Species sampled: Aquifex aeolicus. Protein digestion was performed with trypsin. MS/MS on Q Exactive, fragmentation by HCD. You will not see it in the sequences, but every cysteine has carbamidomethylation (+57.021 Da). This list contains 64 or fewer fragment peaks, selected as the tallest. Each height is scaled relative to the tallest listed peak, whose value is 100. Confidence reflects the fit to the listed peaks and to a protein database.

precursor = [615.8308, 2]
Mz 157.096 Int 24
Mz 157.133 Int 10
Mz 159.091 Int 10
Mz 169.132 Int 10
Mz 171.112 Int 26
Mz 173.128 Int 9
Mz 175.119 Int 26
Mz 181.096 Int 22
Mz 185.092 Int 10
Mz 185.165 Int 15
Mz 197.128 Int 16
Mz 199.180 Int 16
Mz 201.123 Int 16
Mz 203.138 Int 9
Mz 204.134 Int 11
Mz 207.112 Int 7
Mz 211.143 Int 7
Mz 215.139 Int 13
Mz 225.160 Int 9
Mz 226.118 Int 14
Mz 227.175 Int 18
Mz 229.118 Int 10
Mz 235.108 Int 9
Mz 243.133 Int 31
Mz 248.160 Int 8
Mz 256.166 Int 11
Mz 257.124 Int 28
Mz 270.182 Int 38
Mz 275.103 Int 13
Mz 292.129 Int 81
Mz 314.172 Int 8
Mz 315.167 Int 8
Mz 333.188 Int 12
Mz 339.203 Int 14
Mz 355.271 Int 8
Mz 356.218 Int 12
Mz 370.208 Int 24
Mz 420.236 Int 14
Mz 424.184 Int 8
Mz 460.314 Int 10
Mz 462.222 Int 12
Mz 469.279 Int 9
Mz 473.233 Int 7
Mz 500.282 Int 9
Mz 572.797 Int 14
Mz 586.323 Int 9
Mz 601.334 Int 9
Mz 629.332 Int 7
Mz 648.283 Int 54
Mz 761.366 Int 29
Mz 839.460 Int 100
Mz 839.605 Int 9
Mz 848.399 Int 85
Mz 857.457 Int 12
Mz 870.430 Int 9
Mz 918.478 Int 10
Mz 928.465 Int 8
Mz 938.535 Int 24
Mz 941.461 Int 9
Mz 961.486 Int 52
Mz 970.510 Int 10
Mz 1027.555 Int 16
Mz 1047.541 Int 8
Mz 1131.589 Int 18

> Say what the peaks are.
- b2, 157.096
- y2, 204.134
- b3, 270.182
- y3-H2O, 315.167
- y4, 462.222
- y6, 648.283
- y7, 761.366
- y8, 848.399
- y9, 961.486
- y11, 1131.589

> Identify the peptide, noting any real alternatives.
VGILSIGEEEGK
Certainty: 99%
Could also be: none